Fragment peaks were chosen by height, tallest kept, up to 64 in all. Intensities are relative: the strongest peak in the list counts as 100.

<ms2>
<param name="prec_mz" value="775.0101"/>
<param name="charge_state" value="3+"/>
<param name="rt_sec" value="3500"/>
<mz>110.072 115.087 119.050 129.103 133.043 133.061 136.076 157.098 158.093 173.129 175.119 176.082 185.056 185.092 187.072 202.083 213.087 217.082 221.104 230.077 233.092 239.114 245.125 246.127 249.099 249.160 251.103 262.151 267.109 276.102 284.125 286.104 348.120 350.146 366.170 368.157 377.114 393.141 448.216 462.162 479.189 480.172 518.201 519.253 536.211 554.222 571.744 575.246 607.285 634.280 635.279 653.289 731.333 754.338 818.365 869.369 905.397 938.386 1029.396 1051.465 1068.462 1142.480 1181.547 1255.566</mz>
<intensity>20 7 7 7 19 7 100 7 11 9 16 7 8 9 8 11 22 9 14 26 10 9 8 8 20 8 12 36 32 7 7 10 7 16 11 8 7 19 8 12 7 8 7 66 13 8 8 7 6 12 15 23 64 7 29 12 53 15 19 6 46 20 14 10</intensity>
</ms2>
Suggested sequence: EHTEGVTDC[Carbamidomethyl]IIYSSPDAGESR, 99%
Modifications: carbamidomethylation on C9; Theoretical neutral mass: 2322.0070 Da; Intensity explained: 77%; Cleavages seen: 17 of 20; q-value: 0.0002; Observed mass: 2322.008 Da
Matched peaks:
175.119  y1
262.151  y2
448.216  y4
519.253  y5
634.280  y6
731.333  y7
366.170  y7++
818.365  y8
905.397  y9
1068.462  y10
1181.547  y11
267.109  b2
368.157  b3
554.222  b5
653.289  b6
754.338  b7
869.369  b8
1029.396  b9
1142.480  b10
571.744  b10++
1255.566  b11
158.093  y1-NH3
245.125  y2-NH3
350.146  b3-H2O
479.189  b4-H2O
536.211  b5-H2O
635.279  b6-H2O
239.114  a2
129.103  GV-CO internal
157.098  GV internal
185.092  SP internal
187.072  EG internal
213.087  PD internal
217.082  TD internal
233.092  YS-H2O internal
251.103  YS internal
284.125  PDA internal
377.114  TDC[Carbamidomethyl] internal
110.072  immonium H
133.043  immonium C(cam)
136.076  immonium Y

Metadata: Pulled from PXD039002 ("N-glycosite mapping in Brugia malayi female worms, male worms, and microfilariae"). Sample species: Brugia malayi. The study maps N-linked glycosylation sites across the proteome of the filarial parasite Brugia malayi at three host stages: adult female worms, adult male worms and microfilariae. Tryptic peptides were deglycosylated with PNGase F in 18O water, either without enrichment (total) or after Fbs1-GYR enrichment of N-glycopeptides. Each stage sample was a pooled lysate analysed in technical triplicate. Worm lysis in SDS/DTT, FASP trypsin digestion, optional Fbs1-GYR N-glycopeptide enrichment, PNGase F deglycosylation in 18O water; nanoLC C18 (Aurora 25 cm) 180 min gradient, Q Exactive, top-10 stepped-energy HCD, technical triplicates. Digestion enzyme: trypsin. Mass spectrometer: Q Exactive. Fragmentation method: HCD.